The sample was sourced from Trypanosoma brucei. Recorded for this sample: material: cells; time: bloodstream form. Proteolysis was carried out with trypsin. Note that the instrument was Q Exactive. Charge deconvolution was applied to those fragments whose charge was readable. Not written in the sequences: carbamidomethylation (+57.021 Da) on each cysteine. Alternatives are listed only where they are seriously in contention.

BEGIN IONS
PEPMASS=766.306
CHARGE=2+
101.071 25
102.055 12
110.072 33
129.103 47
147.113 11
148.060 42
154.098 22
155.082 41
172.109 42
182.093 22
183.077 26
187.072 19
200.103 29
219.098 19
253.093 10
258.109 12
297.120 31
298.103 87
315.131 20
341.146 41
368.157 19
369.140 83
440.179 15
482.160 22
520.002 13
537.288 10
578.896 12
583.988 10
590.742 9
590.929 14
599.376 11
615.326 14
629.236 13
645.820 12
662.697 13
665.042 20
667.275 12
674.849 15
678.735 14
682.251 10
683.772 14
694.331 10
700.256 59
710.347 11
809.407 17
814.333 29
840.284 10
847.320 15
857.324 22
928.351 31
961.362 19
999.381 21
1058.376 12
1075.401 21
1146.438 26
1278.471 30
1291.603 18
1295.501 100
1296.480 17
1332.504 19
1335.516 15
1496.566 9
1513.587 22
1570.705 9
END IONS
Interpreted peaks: a1 = 101.071, imm. E = 102.055, imm. H = 110.072, y1 = 148.060, a2 = 172.109, b2-H2O = 182.093, b2-NH3 = 183.077, internal-AD = 187.072, b2 = 200.103, y2 = 219.098, internal-HD = 253.093, internal-ADA = 258.109, b3-H2O = 297.120, b3-NH3 = 298.103, b3 = 315.131, b4-H2O = 368.157, b4-NH3 = 369.140, b5-NH3 = 440.179, internal-HDND = 482.160, b11-H2O^2 = 590.742, b7-H2O = 667.275, y6-H2O = 682.251, b13-H2O^2 = 683.772, y6 = 700.256, b8-H2O = 814.333, y7 = 847.320, y8 = 961.362, y9-NH3 = 1058.376, y9 = 1075.401, y10 = 1146.438, b12-H2O = 1295.501, b12-NH3 = 1296.480, y12 = 1332.504
Best candidate: QADAANNFHDNDAE (confidence 0.99)
Modifications: none
Backbone bonds with an ion: 9 of 13
Measured neutral mass: 1530.597 Da
Specificity: one end was not made by the enzyme
Order taken from the database: Q1-A2, H9-D12